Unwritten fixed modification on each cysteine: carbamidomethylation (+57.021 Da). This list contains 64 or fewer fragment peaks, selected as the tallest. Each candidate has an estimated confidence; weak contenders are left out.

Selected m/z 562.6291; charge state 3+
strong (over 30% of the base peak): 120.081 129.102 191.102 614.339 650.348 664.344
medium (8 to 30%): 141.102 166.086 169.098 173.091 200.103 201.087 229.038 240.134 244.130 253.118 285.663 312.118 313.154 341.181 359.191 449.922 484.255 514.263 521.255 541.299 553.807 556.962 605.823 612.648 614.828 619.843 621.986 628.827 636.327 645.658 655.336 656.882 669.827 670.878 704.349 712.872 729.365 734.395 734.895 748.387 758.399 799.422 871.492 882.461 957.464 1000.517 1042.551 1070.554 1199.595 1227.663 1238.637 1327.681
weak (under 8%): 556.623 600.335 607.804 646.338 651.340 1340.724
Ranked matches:
* KEIEVLERGDSAPATA, probability 90%
Calculated monoisotopic mass: 1684.8632 Da | Error: +1.4 ppm | Intensity explained: 33% | Bond coverage: 4 of 15 | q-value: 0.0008 | Precursor neutral mass: 1684.865 Da
Ions assigned:
- y2, 191.102
- y4, 359.191
- b11^2, 628.827
- b12, 1327.681
- b12^2, 664.344
- b13^2, 712.872
- b14^2, 748.387
- y2-H2O, 173.091
- y3-H2O, 244.130
- y4-H2O, 341.181
- b2-H2O, 240.134
- b11-H2O, 1238.637
- b12-H2O^2, 655.336
- b13-NH3^2, 704.349
- p-H2O^3, 556.623
- p-H2O^3 isotope, 556.962

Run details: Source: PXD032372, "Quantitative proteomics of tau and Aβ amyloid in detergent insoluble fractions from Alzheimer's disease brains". Taxon: Homo sapiens. Sample details: material: frontal cortex; clinical group: Alzheimer's disease. The sample was digested using Lys-N. Note that the data were acquired on Orbitrap Eclipse with HCD fragmentation.